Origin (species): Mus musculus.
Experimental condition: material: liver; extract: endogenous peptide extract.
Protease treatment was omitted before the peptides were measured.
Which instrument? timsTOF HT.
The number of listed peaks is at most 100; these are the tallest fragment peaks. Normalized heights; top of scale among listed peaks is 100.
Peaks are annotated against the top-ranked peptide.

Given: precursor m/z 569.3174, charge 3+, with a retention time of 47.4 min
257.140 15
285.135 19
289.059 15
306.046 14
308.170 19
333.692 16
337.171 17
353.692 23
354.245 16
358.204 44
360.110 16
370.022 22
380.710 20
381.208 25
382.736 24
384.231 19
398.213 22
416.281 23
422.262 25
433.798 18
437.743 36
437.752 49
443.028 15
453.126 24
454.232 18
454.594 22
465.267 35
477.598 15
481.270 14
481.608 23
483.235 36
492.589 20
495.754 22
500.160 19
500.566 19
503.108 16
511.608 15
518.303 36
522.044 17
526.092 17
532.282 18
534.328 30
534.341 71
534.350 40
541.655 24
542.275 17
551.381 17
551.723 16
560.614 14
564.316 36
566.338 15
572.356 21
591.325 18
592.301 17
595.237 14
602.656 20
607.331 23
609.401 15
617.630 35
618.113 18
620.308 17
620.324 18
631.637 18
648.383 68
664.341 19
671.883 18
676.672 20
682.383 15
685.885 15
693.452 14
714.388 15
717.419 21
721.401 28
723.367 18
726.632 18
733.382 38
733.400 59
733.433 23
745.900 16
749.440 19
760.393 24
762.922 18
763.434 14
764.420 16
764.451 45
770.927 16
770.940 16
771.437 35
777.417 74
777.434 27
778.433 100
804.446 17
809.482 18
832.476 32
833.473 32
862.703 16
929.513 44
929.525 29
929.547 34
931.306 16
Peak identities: 308.170 b3; 437.743 b8++; 454.232 INEP internal; 465.267 y8++; 534.341 b5; 620.324 y5; 648.383 b6; 685.885 b12++; 721.401 b13++; 733.400 y6; 760.393 b7-NH3; 770.940 b14++; 777.417 b7; 832.476 y7; 833.473 y7 iso1; 929.525 y8
Candidates, best first:
1) GIHLINEPVIFHAVF (99%)
Calculated monoisotopic mass: 1704.9352 Da
Mass error: -2.8 ppm
Share of listed intensity explained: 23%
Bonds covered: 10 of 14
Protein match: Alpha-tocopherol transfer protein (Ttpa, Q8BWP5)
Protein's organism: Mus musculus
Measured neutral mass: 1704.930 Da